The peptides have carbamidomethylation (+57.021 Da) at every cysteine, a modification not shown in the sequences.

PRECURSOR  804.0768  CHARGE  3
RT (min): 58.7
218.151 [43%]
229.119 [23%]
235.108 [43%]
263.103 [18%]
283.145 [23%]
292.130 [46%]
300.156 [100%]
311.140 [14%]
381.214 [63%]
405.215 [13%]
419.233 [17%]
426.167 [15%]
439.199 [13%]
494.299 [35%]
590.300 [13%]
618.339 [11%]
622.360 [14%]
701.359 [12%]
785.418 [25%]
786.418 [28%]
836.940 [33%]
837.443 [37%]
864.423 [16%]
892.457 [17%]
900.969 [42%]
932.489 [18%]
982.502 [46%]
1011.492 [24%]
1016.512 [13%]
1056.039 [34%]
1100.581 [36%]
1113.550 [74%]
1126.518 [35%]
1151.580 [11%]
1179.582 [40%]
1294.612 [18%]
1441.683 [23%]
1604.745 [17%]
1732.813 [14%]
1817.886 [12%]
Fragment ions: [(218.151, "y2"), (381.214, "y3"), (494.299, "y4"), (622.360, "y5"), (785.418, "y6"), (932.489, "y7"), (1100.581, "y9"), (786.418, "y13(2+)"), (836.940, "y14(2+)"), (900.969, "y15(2+)"), (982.502, "y16(2+)"), (1056.039, "y17(2+)"), (1113.550, "y18(2+)"), (300.156, "b3"), (892.457, "y15-NH3(2+)"), (229.119, "int(LD)"), (235.108, "int(YA)"), (263.103, "int(DF)"), (283.145, "int(FY-CO)"), (292.130, "int(YQ)"), (311.140, "int(FY)"), (405.215, "int(YQL)"), (426.167, "int(DFY)"), (439.199, "int(FYQ)"), (837.443, "y14(2+)+i")]
Peptide call: ALDFYQTSLRDPAFYQLYAK, 0.99
Precursor mass error: +3.3 ppm
Explained intensity: 76%
Backbone bonds with an ion: 13 of 19
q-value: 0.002
Termini: one end was not made by the enzyme

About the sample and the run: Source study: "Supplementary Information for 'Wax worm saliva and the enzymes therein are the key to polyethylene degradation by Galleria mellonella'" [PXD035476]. The biological source of the sample is Galleria mellonella. The sample: material: saliva; time: larva; medium: beeswax. Proteolysis was carried out with trypsin. The experiment used Q Exactive HF as its mass spectrometer.